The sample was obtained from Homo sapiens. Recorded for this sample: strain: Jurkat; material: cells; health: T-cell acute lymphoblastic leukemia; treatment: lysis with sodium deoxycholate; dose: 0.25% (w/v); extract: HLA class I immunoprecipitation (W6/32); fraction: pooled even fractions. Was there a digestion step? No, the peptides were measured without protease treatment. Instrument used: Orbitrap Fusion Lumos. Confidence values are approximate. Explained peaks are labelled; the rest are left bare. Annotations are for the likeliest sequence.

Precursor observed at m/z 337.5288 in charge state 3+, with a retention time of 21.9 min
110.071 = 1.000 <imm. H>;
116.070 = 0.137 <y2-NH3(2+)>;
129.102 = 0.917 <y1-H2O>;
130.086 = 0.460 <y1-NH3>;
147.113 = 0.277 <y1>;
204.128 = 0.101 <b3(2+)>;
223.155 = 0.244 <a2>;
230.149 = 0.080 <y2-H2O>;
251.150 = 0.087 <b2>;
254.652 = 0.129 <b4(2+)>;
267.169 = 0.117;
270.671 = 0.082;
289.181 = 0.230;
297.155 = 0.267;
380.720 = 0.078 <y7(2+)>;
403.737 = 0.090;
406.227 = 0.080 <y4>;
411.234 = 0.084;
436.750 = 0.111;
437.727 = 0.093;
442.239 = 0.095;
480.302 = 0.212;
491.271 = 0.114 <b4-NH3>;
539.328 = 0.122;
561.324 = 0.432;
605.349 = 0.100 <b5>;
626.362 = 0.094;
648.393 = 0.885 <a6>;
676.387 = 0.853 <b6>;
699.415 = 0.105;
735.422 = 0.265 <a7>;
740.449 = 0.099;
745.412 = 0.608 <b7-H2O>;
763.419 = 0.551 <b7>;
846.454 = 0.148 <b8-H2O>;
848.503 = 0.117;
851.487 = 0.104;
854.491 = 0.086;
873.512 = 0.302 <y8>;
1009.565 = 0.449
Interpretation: HIRTPASTK
Certainty: 99%
Modifications: none
Calculated mass: 1009.5669 Da
Intensity explained: 71%
Cleavages seen: 8 of 8
Source protein: Ankyrin repeat and KH domain-containing protein 1 (ANKHD1, Q8IWZ3)
Location: 1778-1786
Taxon: Homo sapiens
Observed mass: 1009.565 Da